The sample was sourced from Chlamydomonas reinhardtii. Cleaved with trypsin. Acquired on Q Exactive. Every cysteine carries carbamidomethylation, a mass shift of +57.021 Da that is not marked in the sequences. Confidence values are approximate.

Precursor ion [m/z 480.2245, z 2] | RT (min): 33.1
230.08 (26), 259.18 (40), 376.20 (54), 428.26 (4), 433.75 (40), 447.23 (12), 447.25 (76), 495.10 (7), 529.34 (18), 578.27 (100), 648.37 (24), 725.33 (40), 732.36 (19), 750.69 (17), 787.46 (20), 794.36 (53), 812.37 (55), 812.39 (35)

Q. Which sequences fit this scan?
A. FSFMANSR
Confidence: confident

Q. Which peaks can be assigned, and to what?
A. y3 at 376.20, y4 at 447.23, y5 at 578.27, y6 at 725.33, y7-18 at 794.36, y7 at 812.37

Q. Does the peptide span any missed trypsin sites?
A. No, none.

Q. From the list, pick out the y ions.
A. y3, y4, y5, y6 and y7.

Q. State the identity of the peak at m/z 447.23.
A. m/z 447.23 is assigned as y4, that is, the last 4 residues (ANSR), charge 1+.